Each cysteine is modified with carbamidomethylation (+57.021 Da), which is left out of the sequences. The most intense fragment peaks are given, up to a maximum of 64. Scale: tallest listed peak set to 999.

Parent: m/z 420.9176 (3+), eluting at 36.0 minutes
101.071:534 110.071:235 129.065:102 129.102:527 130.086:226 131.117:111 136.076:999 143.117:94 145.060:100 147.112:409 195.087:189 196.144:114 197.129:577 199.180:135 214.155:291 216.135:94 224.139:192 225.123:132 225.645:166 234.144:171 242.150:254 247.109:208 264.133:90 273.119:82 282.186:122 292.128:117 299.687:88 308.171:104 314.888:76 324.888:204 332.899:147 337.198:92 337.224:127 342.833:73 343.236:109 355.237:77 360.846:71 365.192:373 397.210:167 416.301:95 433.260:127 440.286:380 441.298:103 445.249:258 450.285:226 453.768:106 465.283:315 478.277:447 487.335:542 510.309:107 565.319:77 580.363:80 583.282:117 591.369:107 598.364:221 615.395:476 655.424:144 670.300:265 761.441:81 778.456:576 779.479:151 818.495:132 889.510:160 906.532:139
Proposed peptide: QLLQYQARLK - 99%
Modified residues: none
Molecular formula: C57H97N17O15
Calculated monoisotopic mass: 1259.7350 Da
Error: -3.2 ppm
Backbone bonds with an ion: 7 of 9
Protein match: GRIP and coiled-coil domain-containing protein 1 (GCC1, Q96CN9)
Protein's organism: Homo sapiens
Measured neutral mass: 1259.731 Da
Order not shown by the fragments: Q1-L2, R8-L9
Matched peaks: 136.08 (imm(Y)), 778.46 (y6), 487.34 (y4), 101.07 (a1), 129.10 (y1-18), 615.40 (y5), 147.11 (y1), 465.28 (b4-18), 214.16 (a2), 445.25 (y7-17^2), 242.15 (b2), 130.09 (y1-17), 598.36 (y5-17), 224.14 (b2-18), 906.53 (y7), 225.12 (b2-17), 337.22 (b3-18), 292.13 (internal QY), 510.31 (y8^2), 453.77 (y7^2), 416.30 (y3), 264.13 (internal QY-28), 299.69 (y5-17^2), 761.44 (y6-17), 355.24 (b3)

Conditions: The sample originates from Homo sapiens. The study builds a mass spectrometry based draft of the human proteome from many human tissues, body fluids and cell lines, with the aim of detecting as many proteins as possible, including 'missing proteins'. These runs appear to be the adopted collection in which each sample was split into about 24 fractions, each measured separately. Proteolytic enzyme: trypsin. These are HCD spectra.